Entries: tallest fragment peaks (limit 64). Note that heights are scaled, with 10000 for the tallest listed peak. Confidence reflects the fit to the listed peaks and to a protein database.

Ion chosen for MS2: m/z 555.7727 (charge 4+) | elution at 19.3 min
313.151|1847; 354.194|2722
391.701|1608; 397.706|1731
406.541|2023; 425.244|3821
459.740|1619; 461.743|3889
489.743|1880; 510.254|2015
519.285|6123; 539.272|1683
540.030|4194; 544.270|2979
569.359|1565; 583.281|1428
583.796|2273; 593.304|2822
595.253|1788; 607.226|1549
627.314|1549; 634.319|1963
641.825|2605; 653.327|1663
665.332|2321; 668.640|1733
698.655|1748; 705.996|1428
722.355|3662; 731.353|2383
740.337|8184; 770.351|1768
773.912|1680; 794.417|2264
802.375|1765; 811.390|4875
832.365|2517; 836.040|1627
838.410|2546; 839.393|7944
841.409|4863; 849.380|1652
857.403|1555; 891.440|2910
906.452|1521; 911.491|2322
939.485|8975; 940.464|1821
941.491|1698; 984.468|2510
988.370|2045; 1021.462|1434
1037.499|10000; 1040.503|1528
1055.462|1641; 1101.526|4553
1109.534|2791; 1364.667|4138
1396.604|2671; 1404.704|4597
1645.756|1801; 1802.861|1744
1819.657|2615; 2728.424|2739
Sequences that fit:
1. KAGPAKEQEPM[+15.9949]PTVDSHEPR (90%)
Mass error: -1.1 ppm; Explained intensity: 32%; Bonds covered: 7 of 19; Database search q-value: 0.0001; Protein: Jupiter microtubule associated homolog 2 (JPT2, Q9H910); Neutral mass: 2219.062 Da
Peak identities:
mz,ion
313.151,y5^2
425.244,b5
461.743,b9-NH3^2
510.254,b10-NH3^2
583.281,b11-H2O^2
740.337,y6
839.393,y7
911.491,a9
939.485,b9
940.464,y8
1037.499,y9
1364.667,b13-NH3
1802.861,b17-NH3

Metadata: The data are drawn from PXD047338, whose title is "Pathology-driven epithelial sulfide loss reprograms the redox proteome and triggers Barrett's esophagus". Sample from Homo sapiens. The proteins were cleaved with trypsin. Instrument for these spectra: timsTOF Pro 2.